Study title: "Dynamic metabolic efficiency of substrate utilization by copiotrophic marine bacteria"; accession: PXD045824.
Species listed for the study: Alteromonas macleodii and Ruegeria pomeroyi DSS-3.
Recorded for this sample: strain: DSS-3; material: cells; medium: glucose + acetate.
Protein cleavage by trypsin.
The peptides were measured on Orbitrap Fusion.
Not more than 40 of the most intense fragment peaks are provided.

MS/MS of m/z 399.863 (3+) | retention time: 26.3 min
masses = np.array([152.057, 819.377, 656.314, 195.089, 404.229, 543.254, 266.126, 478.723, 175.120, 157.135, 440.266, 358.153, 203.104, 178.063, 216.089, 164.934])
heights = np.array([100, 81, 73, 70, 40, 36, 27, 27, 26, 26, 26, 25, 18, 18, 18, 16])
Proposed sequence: LAGHYHDTAGR (confidence 99%)
Chemical formula: C51H76N18O16
Explained intensity: 63%
Backbone bonds with an ion: 5 of 10
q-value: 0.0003
Protein match: hydroxymethylglutaryl-CoA lyase (mvaB, Q5LPR1)
Location: 202-212
Order not shown by the fragments: L1-G3, H6-D7, T8-G10
Ions assigned: [(819.377, "y(7)"), (656.314, "y(6)"), (195.089, "GH internal"), (404.229, "y(4)"), (266.126, "AGH internal"), (478.723, "y(8)^2"), (175.120, "y(1)"), (157.135, "a(2)"), (358.153, "GHY internal")]